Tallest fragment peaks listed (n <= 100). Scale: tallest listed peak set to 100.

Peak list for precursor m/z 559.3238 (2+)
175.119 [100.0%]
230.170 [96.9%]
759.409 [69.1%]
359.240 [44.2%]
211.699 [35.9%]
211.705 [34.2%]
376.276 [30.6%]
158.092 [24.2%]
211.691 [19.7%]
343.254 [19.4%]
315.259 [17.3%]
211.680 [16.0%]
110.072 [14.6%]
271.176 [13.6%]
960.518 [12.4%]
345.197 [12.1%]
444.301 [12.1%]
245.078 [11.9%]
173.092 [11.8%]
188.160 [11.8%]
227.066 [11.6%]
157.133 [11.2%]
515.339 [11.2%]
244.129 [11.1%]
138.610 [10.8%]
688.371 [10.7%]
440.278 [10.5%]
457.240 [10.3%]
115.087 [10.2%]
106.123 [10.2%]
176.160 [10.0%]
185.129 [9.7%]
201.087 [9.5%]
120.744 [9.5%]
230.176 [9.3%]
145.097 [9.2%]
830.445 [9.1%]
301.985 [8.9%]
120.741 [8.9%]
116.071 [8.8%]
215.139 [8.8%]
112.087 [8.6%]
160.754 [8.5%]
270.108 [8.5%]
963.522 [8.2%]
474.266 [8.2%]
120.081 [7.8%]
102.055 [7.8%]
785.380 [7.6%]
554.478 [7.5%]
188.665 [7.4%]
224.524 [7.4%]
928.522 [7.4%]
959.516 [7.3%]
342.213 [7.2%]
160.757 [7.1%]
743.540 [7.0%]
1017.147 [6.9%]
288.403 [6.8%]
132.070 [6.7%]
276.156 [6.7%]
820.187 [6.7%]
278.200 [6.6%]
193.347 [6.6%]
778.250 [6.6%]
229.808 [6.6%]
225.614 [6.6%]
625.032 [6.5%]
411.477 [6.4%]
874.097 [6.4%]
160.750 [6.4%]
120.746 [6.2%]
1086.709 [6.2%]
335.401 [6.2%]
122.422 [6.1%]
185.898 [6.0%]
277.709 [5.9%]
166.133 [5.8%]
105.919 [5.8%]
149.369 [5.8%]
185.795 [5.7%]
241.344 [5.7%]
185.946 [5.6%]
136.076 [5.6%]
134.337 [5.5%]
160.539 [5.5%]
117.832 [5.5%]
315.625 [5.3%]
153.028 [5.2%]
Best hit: [+229.1629]-ITAEDALR (confidence 99%)
Modified residues: a TMT 6/10/11-plex tag on the N-terminus
Calculated monoisotopic mass: 1116.6342 Da
Mass error: -1.0 ppm
Share of listed intensity explained: 40%
Cleavages seen: 7 of 7
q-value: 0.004
Observed mass: 1116.633 Da
Fragment annotation: immonium E 102.055, immonium R-NH3 112.087, y1-NH3 158.092, y1 175.119, whole tag 230.170, y2-NH3 271.176, a1 315.259, y3-NH3 342.213, b1 343.254, y3 359.240, b2 444.301, y4-NH3 457.240, y4 474.266, b3 515.339, b5 759.409, b6 830.445

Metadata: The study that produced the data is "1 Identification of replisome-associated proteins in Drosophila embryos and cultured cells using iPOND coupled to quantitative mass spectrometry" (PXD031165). Source species: Drosophila melanogaster. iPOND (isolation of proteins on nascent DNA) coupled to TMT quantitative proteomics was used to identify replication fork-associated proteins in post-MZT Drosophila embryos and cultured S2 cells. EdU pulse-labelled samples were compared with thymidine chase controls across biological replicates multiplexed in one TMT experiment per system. Sample details: material: whole embryos; time: 3-5 h after egg laying (post-MZT); extract: iPOND streptavidin pull-down of EdU-labelled nascent chromatin; multiplexed conditions: EdU pulse and thymidine chase replicates. Digestion protease: trypsin. Dissociation method: HCD.